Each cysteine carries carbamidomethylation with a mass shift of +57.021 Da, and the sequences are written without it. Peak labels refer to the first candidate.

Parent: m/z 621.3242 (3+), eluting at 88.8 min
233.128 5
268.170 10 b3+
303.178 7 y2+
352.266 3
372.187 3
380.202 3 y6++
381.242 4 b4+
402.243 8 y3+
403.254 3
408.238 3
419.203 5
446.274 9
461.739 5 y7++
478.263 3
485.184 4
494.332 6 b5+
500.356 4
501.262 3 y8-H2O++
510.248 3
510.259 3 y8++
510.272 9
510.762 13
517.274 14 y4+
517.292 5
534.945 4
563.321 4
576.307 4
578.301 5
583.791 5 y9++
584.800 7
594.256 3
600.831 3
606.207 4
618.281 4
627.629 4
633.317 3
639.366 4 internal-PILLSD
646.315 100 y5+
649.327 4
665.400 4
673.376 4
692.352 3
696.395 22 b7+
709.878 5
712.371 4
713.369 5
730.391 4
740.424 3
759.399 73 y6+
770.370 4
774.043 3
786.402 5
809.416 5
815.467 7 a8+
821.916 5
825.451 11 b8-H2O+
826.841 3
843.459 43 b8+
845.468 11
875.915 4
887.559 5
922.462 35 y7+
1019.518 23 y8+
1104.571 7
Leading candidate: GPILLSDFPYIEDVQR 0.45; or GPLLLSDFPYIEDVQR 0.45
Neutral mass: 1860.951 Da

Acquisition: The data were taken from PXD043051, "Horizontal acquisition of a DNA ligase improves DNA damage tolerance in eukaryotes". Sample origin: Adineta vaga. Experimental condition: material: whole animal soluble protein extract. The digestion used trypsin. Acquired on timsTOF Pro.